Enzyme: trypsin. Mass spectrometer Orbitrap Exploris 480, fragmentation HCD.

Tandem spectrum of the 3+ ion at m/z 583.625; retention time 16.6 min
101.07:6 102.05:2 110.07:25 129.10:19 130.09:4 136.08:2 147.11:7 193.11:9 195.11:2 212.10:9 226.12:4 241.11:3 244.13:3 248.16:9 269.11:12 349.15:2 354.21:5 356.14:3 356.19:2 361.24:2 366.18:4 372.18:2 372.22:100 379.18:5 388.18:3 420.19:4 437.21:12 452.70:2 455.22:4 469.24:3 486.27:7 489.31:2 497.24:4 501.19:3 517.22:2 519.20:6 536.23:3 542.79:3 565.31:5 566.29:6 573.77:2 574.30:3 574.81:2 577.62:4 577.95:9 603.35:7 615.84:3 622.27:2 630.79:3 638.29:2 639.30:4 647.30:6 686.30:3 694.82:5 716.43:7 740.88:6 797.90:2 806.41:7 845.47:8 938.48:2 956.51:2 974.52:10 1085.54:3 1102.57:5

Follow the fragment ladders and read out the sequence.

The precursor ion (m/z 583.625, charge 3+) has a neutral mass of 1747.853 Da.

y series, reading in from the C-terminus, initial value water plus a proton (19.018):
y1 147.11: +128.09 = K
y2 248.16: +101.05 = T
y3 361.24: +113.08 = L/I
y4 489.31: +128.07 = Q
y5 603.35: +114.04 = N
y6 716.43: +113.08 = L/I
y7 845.47: +129.04 = E
y8 974.52: +129.05 = E
y9 1102.57: +128.05 = Q
Spacing between the final y ion and MH+: 646.29 = residues left unassigned

The b series goes from the N-terminus, and its starting value is a proton (1.007):
b2 269.11: +268.10 = possibly H + M
b3 356.14: +87.03 = S
b4 519.20: +163.06 = Y
b5 647.30: +128.10 = K

Partial sequence: [268.10 Da]SYKQEELNQLTK. Mass does not tell L from I, so L stands for either.

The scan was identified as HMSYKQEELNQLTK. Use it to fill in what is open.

- HM: calculated 268.099, observed 268.10
Whole peptide: calculated 1747.856 Da, measured 1747.853.

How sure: confident, 99%
Explained peaks: Imm-Q = 101.07, Imm-E = 102.05, Imm-H = 110.07, y1-H2O = 129.10, y1-NH3 = 130.09, Imm-Y = 136.08, y1 = 147.11, a2 = 241.11, y2 = 248.16, b2 = 269.11, b3 = 356.14, internal-LNQ = 356.19, y3 = 361.24, b6-H2O 2+ = 379.18, b6 2+ = 388.18, b7 2+ = 452.70, y4 = 489.31, b4-H2O = 501.19, b8 2+ = 517.22, b4 = 519.20, y9-H2O 2+ = 542.79, b9 2+ = 573.77, p-H2O 3+ = 577.62, p-NH3 3+ = 577.95, y5 = 603.35, y10 2+ = 615.84, b10-NH3 2+ = 622.27, b10 2+ = 630.79, b5 = 647.30, b11-NH3 2+ = 686.30, b11 2+ = 694.82, y6 = 716.43, y12 2+ = 740.88, y13 2+ = 806.41, y7 = 845.47, y8-H2O = 956.51, y8 = 974.52, y9-NH3 = 1085.54, y9 = 1102.57